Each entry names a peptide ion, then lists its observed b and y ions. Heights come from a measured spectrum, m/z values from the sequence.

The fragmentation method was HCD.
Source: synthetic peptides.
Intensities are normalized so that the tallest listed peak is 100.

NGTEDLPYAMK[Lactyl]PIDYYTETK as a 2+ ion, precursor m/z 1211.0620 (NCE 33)
147.113:7.8 (y1)
172.072:10.2 (b2)
273.119:14.4 (b3)
402.162:8.5 (b4)
478.251:12.5 (y4)
517.189:22.5 (b5)
630.273:9.0 (b6)
641.314:19.5 (y5)
804.377:32.4 (y6)
919.404:21.9 (y7)
1129.541:100.0 (y9)
1329.657:31.4 (y10)
1460.698:18.7 (y11)
1791.851:27.6 (y14)

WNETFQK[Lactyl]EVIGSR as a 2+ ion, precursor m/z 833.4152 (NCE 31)
175.119:58.1 (y1)
262.151:22.6 (y2)
301.130:47.9 (b2)
319.172:91.7 (y3)
430.172:26.0 (b3)
430.745:0.7 (y7^2)
432.257:67.0 (y4)
494.775:2.1 (y8^2)
531.220:11.2 (b4)
531.325:33.7 (y5)
660.367:83.0 (y6)
678.288:11.7 (b5)
683.354:5.5 (y11^2)
740.376:1.2 (y12^2)
806.347:0.8 (b6)
860.484:71.0 (y7)
988.542:100.0 (y8)
1006.463:1.5 (b7)
1135.611:67.2 (y9)
1236.658:81.2 (y10)
1365.701:56.3 (y11)
1404.679:0.3 (b11)
1479.744:23.2 (y12)
1491.711:4.8 (b12)

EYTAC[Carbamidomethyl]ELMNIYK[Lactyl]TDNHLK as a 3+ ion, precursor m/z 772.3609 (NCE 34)
147.113:24.7 (y1)
260.197:14.1 (y2)
293.113:16.6 (b2)
364.190:8.1 (y6^2)
397.256:13.3 (y3)
511.299:25.9 (y4)
626.326:11.2 (y5)
724.864:9.0 (y11^2)
727.373:60.9 (y6)
781.406:10.8 (y12^2)
927.489:53.5 (y7)
1090.553:100.0 (y8)
1203.637:24.9 (y9)
1317.680:35.2 (y10)
1448.720:28.1 (y11)
1561.804:10.2 (y12)

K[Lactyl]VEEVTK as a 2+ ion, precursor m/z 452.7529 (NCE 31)
147.113:75.5 (y1)
248.160:44.2 (y2)
300.192:28.9 (b2)
329.176:4.7 (b5^2)
347.229:20.8 (y3)
352.695:1.5 (y6^2)
379.700:1.1 (b6^2)
429.234:18.3 (b3)
476.271:17.0 (y4)
558.277:15.9 (b4)
605.314:100.0 (y5)
657.345:5.7 (b5)
704.383:59.4 (y6)
758.393:3.5 (b6)

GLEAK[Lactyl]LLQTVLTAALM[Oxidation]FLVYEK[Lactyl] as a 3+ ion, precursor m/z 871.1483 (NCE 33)
110.071:2.9 (y1^2)
171.113:5.6 (b2)
219.134:3.5 (y1)
300.155:4.6 (b3)
371.193:3.3 (b4)
399.242:4.5 (b7^2)
571.309:5.3 (b5)
684.393:41.0 (b6)
797.477:100.0 (b7)